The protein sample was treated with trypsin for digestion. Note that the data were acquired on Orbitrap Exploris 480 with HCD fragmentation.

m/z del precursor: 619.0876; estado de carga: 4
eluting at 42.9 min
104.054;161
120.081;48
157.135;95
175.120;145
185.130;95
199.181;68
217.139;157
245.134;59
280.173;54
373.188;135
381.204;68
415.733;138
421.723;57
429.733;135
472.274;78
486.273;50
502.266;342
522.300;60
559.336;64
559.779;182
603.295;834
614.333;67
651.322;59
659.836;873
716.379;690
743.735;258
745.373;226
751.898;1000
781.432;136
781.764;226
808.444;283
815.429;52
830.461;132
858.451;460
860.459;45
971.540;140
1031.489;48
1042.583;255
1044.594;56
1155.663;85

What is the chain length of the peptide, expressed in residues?
21 residues.

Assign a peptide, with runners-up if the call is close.
MLTRDQLLALLSDLESDRVER [very high, 99%]

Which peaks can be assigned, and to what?
104.054: imm(M) | 157.135: LA-CO internal | 175.120: y1 | 185.130: LA internal | 217.139: a2 | 245.134: b2 | 280.173: y4++ | 373.188: b6++ | 381.204: y6++ | 429.733: b7++ | 486.273: b8++ | 502.266: y8++ | 559.336: y4 | 559.779: y9++ | 603.295: y10++ | 651.322: y11-NH3++ | 659.836: y11++ | 716.379: y12++ | 743.735: y19+++ | 745.373: b6 | 751.898: y13++ | 781.432: y20+++ | 781.764: y20+++ M+1 | 808.444: y14++ | 830.461: a7 | 858.451: b7 | 971.540: b8 | 1042.583: b9 | 1155.663: b10

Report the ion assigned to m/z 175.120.
At m/z 175.120: y1, corresponding to the last residue (R), charge 1+.

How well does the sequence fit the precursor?
Against the calculated m/z of 619.0824, the error is +8.3 ppm.

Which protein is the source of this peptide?
Transcriptional regulator (C3Y92_17830, A0A4P6HPH3, Solidesulfovibrio carbinolicus), residues 1 to 21.